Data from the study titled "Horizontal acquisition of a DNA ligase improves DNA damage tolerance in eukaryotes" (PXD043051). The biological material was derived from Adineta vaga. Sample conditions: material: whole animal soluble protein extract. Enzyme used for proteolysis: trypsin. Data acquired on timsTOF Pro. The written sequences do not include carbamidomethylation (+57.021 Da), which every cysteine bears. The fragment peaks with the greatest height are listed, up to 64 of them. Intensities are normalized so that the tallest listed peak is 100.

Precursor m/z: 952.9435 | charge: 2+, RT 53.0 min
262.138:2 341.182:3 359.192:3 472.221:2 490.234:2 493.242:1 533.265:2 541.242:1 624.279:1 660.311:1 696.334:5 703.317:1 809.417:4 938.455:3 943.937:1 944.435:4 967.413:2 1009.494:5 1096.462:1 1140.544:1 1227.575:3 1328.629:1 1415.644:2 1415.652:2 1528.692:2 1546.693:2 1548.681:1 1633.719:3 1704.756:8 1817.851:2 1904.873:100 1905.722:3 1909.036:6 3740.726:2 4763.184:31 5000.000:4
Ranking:
  SIASMSTSMAEIYRDDK 99%
Modified residues: none | Molecular formula: C78H129N21O30S2 | Monoisotopic mass: 1903.8656 Da | Share of listed intensity explained: 76% | Bonds covered: 15 of 16 | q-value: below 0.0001 | Observed mass: 1903.872 Da
Matched peaks: 262.138 = y2, 341.182 = b4-H2O, 359.192 = b4, 472.221 = b5-H2O, 490.234 = b5, 533.265 = y4, 660.311 = b7-H2O, 696.334 = y5, 809.417 = y6, 938.455 = y7, 943.937 = prec-H2O++, 944.435 = prec-NH3++, 967.413 = b10, 1009.494 = y8, 1096.462 = b11, 1140.544 = y9, 1227.575 = y10, 1328.629 = y11, 1415.644 = y12, 1528.692 = b14, 1546.693 = y13, 1633.719 = y14, 1704.756 = y15, 1817.851 = y16, 1904.873 = prec